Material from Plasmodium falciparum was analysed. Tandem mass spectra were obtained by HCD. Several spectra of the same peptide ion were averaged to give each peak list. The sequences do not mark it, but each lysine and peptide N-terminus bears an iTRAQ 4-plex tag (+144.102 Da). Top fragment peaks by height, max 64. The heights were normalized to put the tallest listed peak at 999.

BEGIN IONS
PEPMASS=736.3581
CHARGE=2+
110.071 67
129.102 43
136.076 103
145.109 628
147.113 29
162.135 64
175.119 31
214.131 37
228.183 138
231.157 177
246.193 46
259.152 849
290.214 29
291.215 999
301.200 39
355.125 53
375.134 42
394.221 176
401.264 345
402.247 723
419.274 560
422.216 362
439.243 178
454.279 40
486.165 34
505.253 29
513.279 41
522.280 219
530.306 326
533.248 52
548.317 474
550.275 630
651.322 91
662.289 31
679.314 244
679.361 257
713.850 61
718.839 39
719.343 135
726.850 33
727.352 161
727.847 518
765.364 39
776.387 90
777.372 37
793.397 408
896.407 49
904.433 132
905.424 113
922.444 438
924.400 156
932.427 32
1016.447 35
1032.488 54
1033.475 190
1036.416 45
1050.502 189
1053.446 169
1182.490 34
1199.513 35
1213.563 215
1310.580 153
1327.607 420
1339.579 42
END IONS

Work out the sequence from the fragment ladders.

From precursor m/z 736.3581 and charge 2+, the neutral mass comes to 1470.702 Da.

y ladder, read from the C-terminal end, beginning with water plus a proton (19.018):
y1 291.215: +272.197 = K(+144.10)
y2 419.274: +128.059 = Q
y3 548.317: +129.043 = E
y4 679.361: +131.044 = M
y5 793.397: +114.036 = N
y6 922.444: +129.047 = E
y7 1050.502: +128.058 = Q
y8 1213.563: +163.061 = Y
End of the y ladder to MH+: 258.15 = N with the terminal +144.10

b series, reading in from the N-terminus, initial value a proton (1.007):
b1 259.152: +258.145 = N with the terminal +144.10
b2 422.216: +163.064 = Y
b3 550.275: +128.059 = Q
b4 679.314: +129.039 = E
b6 924.400: +245.086 = possibly M + N (order not shown)
b7 1053.446: +129.046 = E
Remaining mass between the last b ion and MH+ - H2O: 400.25 = possibly K(+144.10) + Q (order not shown)

The matched peptide is NYQENMEQK, calculated mass 1470.702 Da.

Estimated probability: 0.99
Explained peaks: y1 291.215; y2 419.274; y3 548.317; y4 679.361; y5 793.397; y6 922.444; y7 1050.502; y8 1213.563; b1 259.152; b2 422.216; b3 550.275; b4 679.314; b6 924.400; b7 1053.446; y2-H2O 401.264; y2-NH3 402.247; y3-H2O 530.306; y6-H2O 904.433; y6-NH3 905.424; y7-H2O 1032.488; y7-NH3 1033.475; b3-NH3 533.248; b4-NH3 662.289; b7-NH3 1036.416; a1 231.157; a2 394.221; a3 522.280; a4 651.322; a6 896.407; precursor-H2O^2 727.352; precursor-NH3^2 727.847; ENM internal 375.134; Imm-Y 136.076; whole tag 145.109